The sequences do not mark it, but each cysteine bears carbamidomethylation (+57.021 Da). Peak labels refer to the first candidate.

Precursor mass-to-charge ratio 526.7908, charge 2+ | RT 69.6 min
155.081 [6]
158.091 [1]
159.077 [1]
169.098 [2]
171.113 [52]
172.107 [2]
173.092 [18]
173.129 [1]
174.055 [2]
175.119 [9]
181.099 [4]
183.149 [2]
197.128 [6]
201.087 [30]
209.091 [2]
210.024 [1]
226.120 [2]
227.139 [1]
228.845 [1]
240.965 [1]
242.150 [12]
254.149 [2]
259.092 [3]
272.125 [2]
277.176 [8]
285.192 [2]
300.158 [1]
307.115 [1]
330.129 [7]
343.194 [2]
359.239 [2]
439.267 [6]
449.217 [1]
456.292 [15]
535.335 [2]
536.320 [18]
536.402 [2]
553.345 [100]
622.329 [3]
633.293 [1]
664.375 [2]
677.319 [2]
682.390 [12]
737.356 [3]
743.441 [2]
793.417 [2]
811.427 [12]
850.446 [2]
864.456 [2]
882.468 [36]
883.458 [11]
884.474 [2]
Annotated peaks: y3 +GLR[+14.0157] (359.239) | y4 +P (456.292) | y5 +P (553.345) | y5++ (277.176) | y6 +E (682.390) | y7 +E (811.427) | y8 +A (882.468) | b2 +AV (171.113) | b3 +A (242.150) | y1-NH3 (172.107) | y2-NH3 (285.192) | y4-NH3 (439.267) | y5-NH3 (536.320) | y6-H2O (664.375) | y7-H2O (793.417) | internal PG (155.081) | internal AE-CO (173.092) | internal AE (201.087) | internal EE (259.092) | internal VAE (300.158) | internal AEE (330.129)
Peptide: AVAEEPPGLR[+14.0157] - 40%

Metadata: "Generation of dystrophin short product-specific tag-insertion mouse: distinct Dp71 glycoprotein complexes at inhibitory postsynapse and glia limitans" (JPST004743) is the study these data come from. Origin (species): Mus musculus. Anti-HA immunoprecipitation of Dp71 complexes from adult mouse brain tissue; LC-MS/MS on a Q Exactive. Digestion enzyme: trypsin. Instrument: Q Exactive (fragmentation by HCD).